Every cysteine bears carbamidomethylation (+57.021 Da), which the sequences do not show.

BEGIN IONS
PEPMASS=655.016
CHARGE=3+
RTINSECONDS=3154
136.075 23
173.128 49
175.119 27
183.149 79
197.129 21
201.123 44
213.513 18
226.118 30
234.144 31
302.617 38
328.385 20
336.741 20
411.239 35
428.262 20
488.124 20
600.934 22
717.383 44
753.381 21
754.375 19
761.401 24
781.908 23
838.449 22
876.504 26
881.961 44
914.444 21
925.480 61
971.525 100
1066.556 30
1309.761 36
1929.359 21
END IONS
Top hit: ISSLEASNRDTLSLLESK 90%
Elemental formula: C82H143N23O32
Matched intensity: 32%
Source protein: Nucleoprotein TPR/MLP1 domain-containing protein (ASPBRDRAFT_498567, A0A1L9UNR3)
Residues: 132-149
Organism: Aspergillus brasiliensis
Measured neutral mass: 1962.026 Da
Order not fixed by the main ion series: A6-E16, S17-K18
Peak identities: a2 = 173.128; b2 = 201.123; y2 = 234.144; y13^2 = 717.383; y14^2 = 781.908; y15^2 = 838.449; y16^2 = 881.961; y17^2 = 925.480

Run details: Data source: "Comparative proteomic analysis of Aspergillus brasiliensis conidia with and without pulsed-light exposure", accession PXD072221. Origin (species): Aspergillus brasiliensis CBS 101740. Conditions of this sample: strain: CBS 101740; material: conidia; treatment: untreated control; dose: 0 J/cm2. Protein digestion was performed with trypsin. MS instrument: Q Exactive HF.